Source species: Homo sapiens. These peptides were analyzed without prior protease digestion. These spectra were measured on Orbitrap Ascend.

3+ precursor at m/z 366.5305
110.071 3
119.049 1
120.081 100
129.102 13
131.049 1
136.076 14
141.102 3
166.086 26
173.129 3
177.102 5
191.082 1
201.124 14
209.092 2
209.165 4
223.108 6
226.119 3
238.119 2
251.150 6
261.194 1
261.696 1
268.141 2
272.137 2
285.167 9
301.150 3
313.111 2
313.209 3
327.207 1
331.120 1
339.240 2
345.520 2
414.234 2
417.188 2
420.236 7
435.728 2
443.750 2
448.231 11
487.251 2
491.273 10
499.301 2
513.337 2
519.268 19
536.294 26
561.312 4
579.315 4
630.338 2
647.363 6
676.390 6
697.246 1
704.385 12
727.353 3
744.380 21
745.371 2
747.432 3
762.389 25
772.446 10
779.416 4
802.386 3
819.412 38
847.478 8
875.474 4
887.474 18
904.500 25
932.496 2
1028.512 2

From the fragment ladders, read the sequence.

The neutral mass is 1096.570 Da for the 3+ precursor at m/z 366.5305.

Series: y; read from: C-terminus; start: water plus a proton (19.018):
y1 166.086: +147.068 = F
y2 223.108: +57.022 = G
y? 579.315: +356.207 = residues left unassigned
Last y -> MH+ (whole peptide): 518.26 = residues left unassigned

b-ion series, N-terminus onward, starting at 1.007 (a proton):
b2 285.167: +284.160 = a gap that fits Q + R (order open)
b3 448.231: +163.064 = Y
b4 519.268: +71.037 = A
b5 647.363: +128.095 = K
b6 762.389: +115.026 = D
b7 875.474: +113.085 = L/I
b8 932.496: +57.022 = G
From the last b ion to the whole peptide (MH+, less water): 147.07 = F

Putting the steps together: <284.160>YAKDLGF. This is not a full sequence. Any L could be I.

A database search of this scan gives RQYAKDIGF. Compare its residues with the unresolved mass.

The gap of 284.160 is RQ, calculated 284.160.
Total: 1096.567 Da calculated, 1096.570 Da from the precursor.

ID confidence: almost certain
Assignments: 166.09: y1 | 223.11: y2 | 579.32: y5 | 285.17: b2 | 448.23: b3 | 519.27: b4 | 647.36: b5 | 762.39: b6 | 875.47: b7 | 932.50: b8 | 268.14: b2-NH3 | 630.34: b5-NH3 | 744.38: b6-H2O | 420.24: a3 | 491.27: a4 | 847.48: a7 | 904.50: a8 | 414.23: int KDIG | 120.08: imm F | 136.08: imm Y